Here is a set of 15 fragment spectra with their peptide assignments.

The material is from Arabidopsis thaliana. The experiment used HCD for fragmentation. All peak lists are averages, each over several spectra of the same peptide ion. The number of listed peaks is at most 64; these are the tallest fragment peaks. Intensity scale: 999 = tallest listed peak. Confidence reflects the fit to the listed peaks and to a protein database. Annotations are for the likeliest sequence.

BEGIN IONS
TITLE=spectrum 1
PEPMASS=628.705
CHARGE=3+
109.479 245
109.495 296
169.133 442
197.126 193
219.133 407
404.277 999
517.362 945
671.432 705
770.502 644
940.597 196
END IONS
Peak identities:
- int(PV-28), 169.133
- int(PV), 197.126
- y2, 219.133
- b1, 404.277
- b2, 517.362
- b4, 671.432
- b5, 770.502
- b7, 940.597
Best candidate: [iTRAQ8plex]-VLPGVVALDEATPVTV
Assignment confidence: probable, 90%
PTMs: an iTRAQ 8-plex tag on the N-terminus
Molecular formula: C79[13C]7H146N19[15N]O26
Bonds covered: 6 of 15

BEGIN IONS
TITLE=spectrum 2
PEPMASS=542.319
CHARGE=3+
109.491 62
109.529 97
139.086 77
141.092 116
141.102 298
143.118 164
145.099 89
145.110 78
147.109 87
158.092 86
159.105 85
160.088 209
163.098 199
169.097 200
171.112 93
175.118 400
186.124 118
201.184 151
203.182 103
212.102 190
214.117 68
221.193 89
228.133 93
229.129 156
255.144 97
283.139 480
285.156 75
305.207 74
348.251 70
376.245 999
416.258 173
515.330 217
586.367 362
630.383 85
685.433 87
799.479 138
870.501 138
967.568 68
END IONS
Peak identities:
- int(AP-28), 141.102
- int(VA-28), 143.118
- y1-17, 158.092
- int(AP), 169.097
- int(VA), 171.112
- y1, 175.118
- int(NV-28), 186.124
- int(PGG), 212.102
- int(NV), 214.117
- int(AVG), 228.133
- y2-17, 229.129
- int(PAN), 283.139
- int(ANV), 285.156
- whole tag, 305.207
- a1, 348.251
- b1, 376.245
- y4, 416.258
- y5, 515.330
- y6, 586.367
- y7, 685.433
- y8, 799.479
- y9, 870.501
- y10, 967.568
Best candidate: [iTRAQ8plex]-APGGAPANVAVGIAR
Assignment confidence: confident, 99%
PTMs: an iTRAQ 8-plex tag on the N-terminus
Molecular formula: C64[13C]7H121N22[15N]O20
Bonds covered: 9 of 14

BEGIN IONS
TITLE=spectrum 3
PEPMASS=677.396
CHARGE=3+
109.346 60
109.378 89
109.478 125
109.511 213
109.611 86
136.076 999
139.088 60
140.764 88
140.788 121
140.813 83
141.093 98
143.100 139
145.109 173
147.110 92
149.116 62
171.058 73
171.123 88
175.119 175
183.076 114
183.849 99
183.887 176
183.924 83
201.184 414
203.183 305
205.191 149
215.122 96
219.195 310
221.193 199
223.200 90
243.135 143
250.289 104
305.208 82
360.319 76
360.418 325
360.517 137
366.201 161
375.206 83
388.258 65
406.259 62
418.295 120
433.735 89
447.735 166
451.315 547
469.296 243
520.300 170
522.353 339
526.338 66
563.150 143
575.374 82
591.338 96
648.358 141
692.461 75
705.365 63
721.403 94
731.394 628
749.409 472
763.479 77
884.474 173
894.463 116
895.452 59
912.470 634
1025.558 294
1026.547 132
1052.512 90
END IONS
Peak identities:
- immonium Y, 136.076
- int(LE), 243.135
- whole tag, 305.208
- b1, 406.259
- y1, 451.315
- b2, 520.300
- y2, 522.353
- b3, 591.338
- b4, 648.358
- y4, 692.461
- a5, 721.403
- b5-18, 731.394
- b5, 749.409
- a6, 884.474
- b6-18, 894.463
- b6-18 isotope, 895.452
- b6, 912.470
- b7, 1025.558
- b7 isotope, 1026.547
Best candidate: [iTRAQ8plex]-TNAGTYLLEAGLAK[iTRAQ8plex]
Assignment confidence: confident, 99%
PTMs: an iTRAQ 8-plex tag on the N-terminus and an iTRAQ 8-plex tag on K14
Molecular formula: C77[13C]14H152N22[15N]2O27
Bonds covered: 10 of 13

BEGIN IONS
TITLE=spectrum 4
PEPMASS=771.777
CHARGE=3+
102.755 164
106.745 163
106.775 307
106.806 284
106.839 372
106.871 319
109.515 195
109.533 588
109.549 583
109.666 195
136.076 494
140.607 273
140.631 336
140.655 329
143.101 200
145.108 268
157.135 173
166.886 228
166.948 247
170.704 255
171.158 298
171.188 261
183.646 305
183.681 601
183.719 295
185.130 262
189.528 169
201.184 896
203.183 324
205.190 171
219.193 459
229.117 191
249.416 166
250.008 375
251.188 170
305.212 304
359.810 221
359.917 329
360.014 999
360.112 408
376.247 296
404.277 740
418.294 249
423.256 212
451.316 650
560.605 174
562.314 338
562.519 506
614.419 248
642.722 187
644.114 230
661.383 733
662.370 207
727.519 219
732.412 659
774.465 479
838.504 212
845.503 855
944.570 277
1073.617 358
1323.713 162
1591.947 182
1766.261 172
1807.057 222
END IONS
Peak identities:
- whole tag, 305.212
- b1, 376.247
- y1, 451.316
- b3, 562.314
- b4, 661.383
- b5, 774.465
- b6, 845.503
- b8, 1073.617
Best candidate: [iTRAQ8plex]-AGEVIALDFIESAIQ[Deamidated]K[iTRAQ8plex]
Assignment confidence: probable, 90%
PTMs: an iTRAQ 8-plex tag on the N-terminus, deamidation on Q15 and an iTRAQ 8-plex tag on K16
Molecular formula: C91[13C]14H173N23[15N]2O32
Bonds covered: 7 of 15

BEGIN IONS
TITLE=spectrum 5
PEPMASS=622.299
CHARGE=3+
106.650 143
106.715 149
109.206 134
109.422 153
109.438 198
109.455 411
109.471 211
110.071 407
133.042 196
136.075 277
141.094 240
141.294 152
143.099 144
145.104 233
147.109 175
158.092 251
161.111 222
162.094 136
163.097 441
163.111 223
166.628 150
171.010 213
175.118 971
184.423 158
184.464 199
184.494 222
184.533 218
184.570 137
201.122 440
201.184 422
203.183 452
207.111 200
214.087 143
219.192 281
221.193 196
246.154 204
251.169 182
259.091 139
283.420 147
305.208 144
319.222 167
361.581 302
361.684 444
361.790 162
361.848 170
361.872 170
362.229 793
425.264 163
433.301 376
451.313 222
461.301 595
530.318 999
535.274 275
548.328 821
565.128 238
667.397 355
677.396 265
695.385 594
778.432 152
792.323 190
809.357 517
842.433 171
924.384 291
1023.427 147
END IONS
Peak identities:
- immonium C(cam), 133.042
- y1-17, 158.092
- y1, 175.118
- y2, 246.154
- whole tag, 305.208
- b1, 362.229
- a2, 433.301
- b2, 461.301
- b3-18, 530.318
- y5, 535.274
- b3, 548.328
- a4, 667.397
- b4-18, 677.396
- b4, 695.385
- b5-64, 778.432
- y7-17, 792.323
- y7, 809.357
- b5, 842.433
- y8, 924.384
- y9, 1023.427
Best candidate: [iTRAQ8plex]-GVSFM[Oxidation]VDNC[Carbamidomethyl]STTAR
Assignment confidence: confident, 99%
PTMs: an iTRAQ 8-plex tag on the N-terminus, oxidation on M5 and carbamidomethylation on C9
Molecular formula: C69[13C]7H125N22[15N]O27S2
Bonds covered: 10 of 13

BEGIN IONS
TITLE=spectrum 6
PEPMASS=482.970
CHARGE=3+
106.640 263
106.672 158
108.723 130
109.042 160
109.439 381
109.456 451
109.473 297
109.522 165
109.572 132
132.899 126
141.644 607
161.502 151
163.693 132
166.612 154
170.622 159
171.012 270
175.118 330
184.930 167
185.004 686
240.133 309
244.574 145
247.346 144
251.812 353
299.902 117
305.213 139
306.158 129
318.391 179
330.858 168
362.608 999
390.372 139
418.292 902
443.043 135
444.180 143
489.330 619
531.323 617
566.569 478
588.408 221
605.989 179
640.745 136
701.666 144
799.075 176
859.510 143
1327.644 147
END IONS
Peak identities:
- y1, 175.118
- whole tag, 305.213
- b1, 418.292
- b2, 489.330
- y5, 531.323
- b3, 588.408
- y8, 859.510
Best candidate: [iTRAQ8plex]-LAVNTIGSLVR
Assignment confidence: confident, 99%
PTMs: an iTRAQ 8-plex tag on the N-terminus
Molecular formula: C57[13C]7H115N18[15N]O18
Bonds covered: 5 of 10

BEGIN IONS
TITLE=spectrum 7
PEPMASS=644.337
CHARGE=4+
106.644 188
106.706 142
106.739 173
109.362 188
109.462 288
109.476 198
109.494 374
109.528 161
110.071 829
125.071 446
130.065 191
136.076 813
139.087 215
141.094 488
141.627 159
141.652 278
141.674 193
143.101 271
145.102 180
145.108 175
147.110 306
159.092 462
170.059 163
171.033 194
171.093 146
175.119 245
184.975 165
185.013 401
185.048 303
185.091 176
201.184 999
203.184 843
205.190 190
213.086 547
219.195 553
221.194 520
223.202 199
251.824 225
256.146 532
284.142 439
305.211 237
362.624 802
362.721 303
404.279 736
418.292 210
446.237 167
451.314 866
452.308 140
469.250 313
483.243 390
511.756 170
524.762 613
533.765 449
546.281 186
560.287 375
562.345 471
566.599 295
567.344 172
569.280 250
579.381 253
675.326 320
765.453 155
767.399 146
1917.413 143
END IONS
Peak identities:
- immonium H, 110.071
- immonium Y, 136.076
- immonium W, 159.092
- whole tag, 305.211
- b1, 404.279
- y1, 451.314
- b5^2+, 483.243
- b6-18^2+, 524.762
- b6^2+, 533.765
- b7-18^2+, 560.287
- y2-17, 562.345
- b2, 567.344
- b7^2+, 569.280
- y2, 579.381
- b9^2+, 675.326
- y3, 765.453
Best candidate: [iTRAQ8plex]-VYC[Carbamidomethyl]THTAPDYSLPWQK[iTRAQ8plex]
Assignment confidence: confident, 99%
PTMs: an iTRAQ 8-plex tag on the N-terminus, carbamidomethylation on C3 and an iTRAQ 8-plex tag on K16
Molecular formula: C104[13C]14H176N28[15N]2O32S
Bonds covered: 9 of 15

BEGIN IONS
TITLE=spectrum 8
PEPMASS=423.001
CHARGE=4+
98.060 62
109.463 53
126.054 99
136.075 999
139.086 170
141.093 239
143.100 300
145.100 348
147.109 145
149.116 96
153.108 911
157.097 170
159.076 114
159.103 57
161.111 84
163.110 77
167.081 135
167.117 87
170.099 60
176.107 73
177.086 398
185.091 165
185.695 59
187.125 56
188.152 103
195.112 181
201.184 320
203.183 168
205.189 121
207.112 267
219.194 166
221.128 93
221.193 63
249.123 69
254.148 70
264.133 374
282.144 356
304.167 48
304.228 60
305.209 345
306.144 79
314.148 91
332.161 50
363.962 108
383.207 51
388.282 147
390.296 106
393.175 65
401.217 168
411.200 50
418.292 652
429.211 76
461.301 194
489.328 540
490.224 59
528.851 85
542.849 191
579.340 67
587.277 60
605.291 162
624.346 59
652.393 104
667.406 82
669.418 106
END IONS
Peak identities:
- immonium Y, 136.075
- y2-18, 159.076
- y2, 177.086
- int(PPS-18), 264.133
- int(PPS), 282.144
- whole tag, 305.209
- y3-18, 306.144
- int(PSF-18), 314.148
- int(PSF), 332.161
- a1, 390.296
- y4-18, 393.175
- b1, 418.292
- int(PPSF), 429.211
- b2, 489.328
- y5-18, 490.224
- b4^2+, 542.849
- y6-18, 587.277
- y6, 605.291
- b3, 652.393
- int(AYK[iTRAQ8plex]), 667.406
Best candidate: [iTRAQ8plex]-IAYK[iTRAQ8plex]PPSFTG
Assignment confidence: confident, 99%
PTMs: an iTRAQ 8-plex tag on the N-terminus and an iTRAQ 8-plex tag on K4
Molecular formula: C66[13C]14H125N17[15N]2O20
Bonds covered: 5 of 9

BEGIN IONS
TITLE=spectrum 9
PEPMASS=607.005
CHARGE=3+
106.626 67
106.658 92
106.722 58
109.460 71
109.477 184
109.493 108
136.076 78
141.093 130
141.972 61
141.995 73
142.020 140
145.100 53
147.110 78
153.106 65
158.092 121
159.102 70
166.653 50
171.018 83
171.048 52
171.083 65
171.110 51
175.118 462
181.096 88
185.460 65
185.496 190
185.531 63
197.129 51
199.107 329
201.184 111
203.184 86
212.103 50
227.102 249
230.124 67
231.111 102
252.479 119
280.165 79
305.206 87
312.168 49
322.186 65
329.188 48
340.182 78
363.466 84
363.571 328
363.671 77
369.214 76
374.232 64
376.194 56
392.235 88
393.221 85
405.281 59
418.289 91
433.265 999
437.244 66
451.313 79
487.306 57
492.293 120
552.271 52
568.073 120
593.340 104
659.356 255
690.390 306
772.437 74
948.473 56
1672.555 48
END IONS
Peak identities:
- y1-17, 158.092
- y1, 175.118
- whole tag, 305.206
- y2, 322.186
- int(PEL), 340.182
- int(PTVA), 369.214
- y3-17, 376.194
- y3, 393.221
- a1, 405.281
- b1, 433.265
- y8-18^2+, 437.244
- y4, 492.293
- y5, 593.340
- b3, 659.356
- y6, 690.390
- b4, 772.437
- y9, 948.473
Best candidate: [iTRAQ8plex]-QPELVGSNPTVAFR
Assignment confidence: confident, 99%
PTMs: an iTRAQ 8-plex tag on the N-terminus
Molecular formula: C74[13C]7H131N22[15N]O24
Bonds covered: 10 of 13

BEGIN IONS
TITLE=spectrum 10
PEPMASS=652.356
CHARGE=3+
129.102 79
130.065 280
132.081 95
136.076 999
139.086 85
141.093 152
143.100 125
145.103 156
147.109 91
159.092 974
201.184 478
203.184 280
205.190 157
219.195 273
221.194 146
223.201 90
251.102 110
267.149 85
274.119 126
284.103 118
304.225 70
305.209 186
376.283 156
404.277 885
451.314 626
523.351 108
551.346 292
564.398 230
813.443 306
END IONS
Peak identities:
- immonium Y, 136.076
- immonium W, 159.092
- whole tag, 305.209
- a1, 376.283
- b1, 404.277
- y1, 451.314
- a2, 523.351
- b2, 551.346
- y2, 564.398
- b4, 813.443
Best candidate: [iTRAQ8plex]-VFFDWNDYLK[iTRAQ8plex]
Assignment confidence: confident, 99%
PTMs: an iTRAQ 8-plex tag on the N-terminus and an iTRAQ 8-plex tag on K10
Molecular formula: C81[13C]14H135N19[15N]2O23
Bonds covered: 5 of 9

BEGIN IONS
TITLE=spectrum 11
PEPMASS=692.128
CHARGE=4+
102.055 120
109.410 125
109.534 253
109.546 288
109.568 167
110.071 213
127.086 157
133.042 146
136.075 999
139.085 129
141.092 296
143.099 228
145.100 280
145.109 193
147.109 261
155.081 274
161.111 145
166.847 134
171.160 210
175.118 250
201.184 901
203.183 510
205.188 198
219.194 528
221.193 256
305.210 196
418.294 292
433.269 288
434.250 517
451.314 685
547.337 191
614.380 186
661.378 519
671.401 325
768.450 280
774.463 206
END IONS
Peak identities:
- immonium E, 102.055
- immonium C(cam), 133.042
- immonium Y, 136.075
- whole tag, 305.210
- b1, 434.250
- y1, 451.314
- b2, 547.337
- y2, 614.380
- b3, 661.378
- y3, 671.401
- y4, 768.450
- b4, 774.463
Best candidate: [iTRAQ8plex]-ELNLYANVRPC[Carbamidomethyl]YSLPGYK[iTRAQ8plex]
Assignment confidence: probable, 90%
PTMs: an iTRAQ 8-plex tag on the N-terminus, carbamidomethylation on C11 and an iTRAQ 8-plex tag on K18
Molecular formula: C112[13C]14H197N31[15N]2O34S
Bonds covered: 8 of 17

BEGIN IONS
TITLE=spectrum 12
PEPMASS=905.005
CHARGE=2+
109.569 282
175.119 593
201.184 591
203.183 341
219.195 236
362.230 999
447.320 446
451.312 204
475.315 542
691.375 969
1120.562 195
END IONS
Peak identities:
- y1, 175.119
- b1, 362.230
- a2, 447.320
- b2, 475.315
- y7, 691.375
- y11, 1120.562
Best candidate: [iTRAQ8plex]-GLLTSVQDTASSVAR
Assignment confidence: probable, 90%
PTMs: an iTRAQ 8-plex tag on the N-terminus
Molecular formula: C69[13C]7H133N22[15N]O27
Bonds covered: 5 of 14

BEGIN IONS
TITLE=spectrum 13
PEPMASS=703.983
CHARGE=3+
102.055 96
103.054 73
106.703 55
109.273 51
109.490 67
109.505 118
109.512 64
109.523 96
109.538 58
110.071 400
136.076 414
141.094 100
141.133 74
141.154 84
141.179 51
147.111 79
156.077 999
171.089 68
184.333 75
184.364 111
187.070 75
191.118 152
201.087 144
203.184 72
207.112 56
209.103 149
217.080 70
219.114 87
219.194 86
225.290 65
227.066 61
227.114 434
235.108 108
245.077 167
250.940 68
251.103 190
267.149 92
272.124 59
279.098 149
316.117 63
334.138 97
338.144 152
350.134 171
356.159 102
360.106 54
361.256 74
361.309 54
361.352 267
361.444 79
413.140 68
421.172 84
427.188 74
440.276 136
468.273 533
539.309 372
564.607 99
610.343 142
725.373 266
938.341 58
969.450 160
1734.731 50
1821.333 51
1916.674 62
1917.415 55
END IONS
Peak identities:
- immonium E, 102.055
- immonium H, 110.071
- immonium Y, 136.076
- y1, 156.077
- int(AD), 187.070
- int(AF-28), 191.118
- int(AE), 201.087
- int(YA-28), 207.112
- y2-18, 209.103
- int(DE-28), 217.080
- int(AF), 219.114
- int(DE-18), 227.066
- y2, 227.114
- int(YA), 235.108
- int(DE), 245.077
- int(DY-28), 251.103
- int(AEA), 272.124
- int(DY), 279.098
- int(ADE), 316.117
- int(DAF), 334.138
- y3-18, 338.144
- int(ADY), 350.134
- y3, 356.159
- int(DED), 360.106
- int(ADYA), 421.172
- y4, 427.188
- a1, 440.276
- b1, 468.273
- b2, 539.309
- b3, 610.343
- b4, 725.373
- b6, 969.450
Best candidate: [iTRAQ8plex]-YAADEDAFFADYAEAH
Assignment confidence: confident, 99%
PTMs: an iTRAQ 8-plex tag on the N-terminus
Molecular formula: C89[13C]7H128N21[15N]O32
Bonds covered: 9 of 15

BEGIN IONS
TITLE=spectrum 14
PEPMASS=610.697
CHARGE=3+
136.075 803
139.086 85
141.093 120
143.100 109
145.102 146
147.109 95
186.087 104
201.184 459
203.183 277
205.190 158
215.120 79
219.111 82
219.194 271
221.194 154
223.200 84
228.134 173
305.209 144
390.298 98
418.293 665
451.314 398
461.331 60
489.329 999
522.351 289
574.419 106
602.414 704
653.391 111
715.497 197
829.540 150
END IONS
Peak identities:
- immonium Y, 136.075
- int(NA), 186.087
- int(LN), 228.134
- whole tag, 305.209
- a1, 390.298
- b1, 418.293
- y1, 451.314
- a2, 461.331
- b2, 489.329
- y2, 522.351
- a3, 574.419
- b3, 602.414
- y3, 653.391
- b4, 715.497
- b5, 829.540
Best candidate: [iTRAQ8plex]-IAILNANYMAK[iTRAQ8plex]
Assignment confidence: confident, 99%
PTMs: an iTRAQ 8-plex tag on the N-terminus and an iTRAQ 8-plex tag on K11
Molecular formula: C69[13C]14H140N20[15N]2O21S
Bonds covered: 8 of 10

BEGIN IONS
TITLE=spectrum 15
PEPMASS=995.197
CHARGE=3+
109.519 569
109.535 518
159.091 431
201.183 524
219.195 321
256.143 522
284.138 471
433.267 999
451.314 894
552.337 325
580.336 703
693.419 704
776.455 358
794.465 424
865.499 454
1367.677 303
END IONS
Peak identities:
- immonium W, 159.091
- int(PW-28), 256.143
- int(PW), 284.138
- b1, 433.267
- y1, 451.314
- a2, 552.337
- b2, 580.336
- b3, 693.419
- b4-18, 776.455
- b4, 794.465
- b5, 865.499
Best candidate: [iTRAQ8plex]-QFLTAADDSNPWWGLLENAVK[iTRAQ8plex]
Assignment confidence: probable, 90%
PTMs: an iTRAQ 8-plex tag on the N-terminus and an iTRAQ 8-plex tag on K21
Molecular formula: C123[13C]14H207N33[15N]2O39
Bonds covered: 6 of 20